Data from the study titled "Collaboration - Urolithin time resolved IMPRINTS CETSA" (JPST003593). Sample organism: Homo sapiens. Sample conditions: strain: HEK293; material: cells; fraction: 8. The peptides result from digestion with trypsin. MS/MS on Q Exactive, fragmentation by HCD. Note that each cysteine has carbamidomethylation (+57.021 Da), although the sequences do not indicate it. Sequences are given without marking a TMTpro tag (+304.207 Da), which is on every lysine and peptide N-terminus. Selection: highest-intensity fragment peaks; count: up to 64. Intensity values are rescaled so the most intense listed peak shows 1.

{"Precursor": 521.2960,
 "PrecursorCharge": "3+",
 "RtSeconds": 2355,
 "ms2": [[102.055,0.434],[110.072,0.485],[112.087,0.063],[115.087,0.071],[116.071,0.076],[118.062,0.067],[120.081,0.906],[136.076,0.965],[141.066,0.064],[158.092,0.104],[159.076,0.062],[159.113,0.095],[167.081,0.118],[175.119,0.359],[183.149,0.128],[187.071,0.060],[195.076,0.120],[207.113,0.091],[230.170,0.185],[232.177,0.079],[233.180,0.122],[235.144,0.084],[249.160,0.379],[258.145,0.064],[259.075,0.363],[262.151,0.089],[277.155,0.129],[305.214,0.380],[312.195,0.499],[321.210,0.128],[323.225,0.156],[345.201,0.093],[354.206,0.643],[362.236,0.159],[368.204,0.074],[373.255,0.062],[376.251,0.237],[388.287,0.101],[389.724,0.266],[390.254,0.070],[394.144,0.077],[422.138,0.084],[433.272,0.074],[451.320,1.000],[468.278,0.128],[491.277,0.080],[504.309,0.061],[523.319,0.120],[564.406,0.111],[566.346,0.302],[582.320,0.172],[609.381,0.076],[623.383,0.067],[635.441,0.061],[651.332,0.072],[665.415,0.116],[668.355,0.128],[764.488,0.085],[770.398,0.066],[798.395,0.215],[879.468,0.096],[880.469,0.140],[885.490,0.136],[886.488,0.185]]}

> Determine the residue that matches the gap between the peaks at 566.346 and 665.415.
The residue matching the gap of 99.069 is valine (V), residue mass 99.068.

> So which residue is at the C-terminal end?
Lysine (K)

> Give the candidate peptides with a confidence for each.
YNSEVVDK [near certain, 99%]

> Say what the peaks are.
451.320	y1
136.076	immonium Y
102.055	immonium E
305.214	intact tag
566.346	y2
798.395	b4
582.320	b2
468.278	b1
665.415	y3
764.488	y4
770.398	a4